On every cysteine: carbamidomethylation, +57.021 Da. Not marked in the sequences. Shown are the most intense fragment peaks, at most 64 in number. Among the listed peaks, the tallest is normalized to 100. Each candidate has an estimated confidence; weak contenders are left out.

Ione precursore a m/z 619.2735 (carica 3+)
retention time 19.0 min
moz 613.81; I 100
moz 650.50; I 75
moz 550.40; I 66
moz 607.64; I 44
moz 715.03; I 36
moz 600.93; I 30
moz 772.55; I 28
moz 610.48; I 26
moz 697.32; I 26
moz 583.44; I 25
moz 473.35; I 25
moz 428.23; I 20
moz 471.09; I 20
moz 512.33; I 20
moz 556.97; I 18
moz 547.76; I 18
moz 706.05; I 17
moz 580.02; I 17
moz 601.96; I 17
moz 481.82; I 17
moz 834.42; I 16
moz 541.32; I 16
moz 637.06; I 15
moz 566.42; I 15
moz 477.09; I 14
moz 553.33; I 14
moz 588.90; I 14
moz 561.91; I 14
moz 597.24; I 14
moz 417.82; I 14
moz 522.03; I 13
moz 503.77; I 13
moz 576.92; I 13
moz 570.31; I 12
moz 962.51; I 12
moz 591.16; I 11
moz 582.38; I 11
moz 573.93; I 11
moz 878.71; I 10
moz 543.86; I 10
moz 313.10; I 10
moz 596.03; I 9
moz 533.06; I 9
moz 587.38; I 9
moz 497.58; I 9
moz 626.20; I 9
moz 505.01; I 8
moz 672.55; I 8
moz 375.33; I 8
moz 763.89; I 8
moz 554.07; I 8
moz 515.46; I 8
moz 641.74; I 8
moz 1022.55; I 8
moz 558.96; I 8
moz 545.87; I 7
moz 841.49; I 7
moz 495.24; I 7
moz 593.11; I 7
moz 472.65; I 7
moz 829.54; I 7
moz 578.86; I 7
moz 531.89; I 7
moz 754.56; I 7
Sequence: [Gln->pyro-Glu]-QSNDESIHQHNAHAER (0.99)
Mods: cyclisation to pyroglutamate on the N-terminus; Elemental formula: C74H110N28O29; Monoisotopic mass: 1854.7993 Da; Bond coverage: 12 of 15
Peak labels: [(650.50, "y(11)++"), (550.40, "y(9)++"), (715.03, "y(12)++"), (772.55, "y(13)++"), (697.32, "y(6)"), (583.44, "y(5)"), (428.23, "b(4)"), (512.33, "y(4)"), (481.82, "y(8)++"), (834.42, "y(7)"), (417.82, "y(7)++"), (962.51, "y(8)"), (313.10, "b(3)"), (626.20, "b(6)-H2O"), (375.33, "y(3)"), (515.46, "y(13)+++"), (1022.55, "b(9)"), (841.49, "b(15)++"), (495.24, "y(4)-NH3"), (829.54, "y(14)++")]

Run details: Sample conditions: run type: fraction series; organism: Candidatus Nanohaloarchaeum antarcticus with Halorubrum lacusprofundi (enrichment co-culture); material: cells (whole cell protein extract); extract: SDS-PAGE gel slice, in-gel trypsin digest; fraction: gel slice below 52 kDa. Proteins were cut into peptides with trypsin. MS/MS acquired on Orbitrap Fusion Lumos. Expect fragment mass errors of up to 0.5 m/z.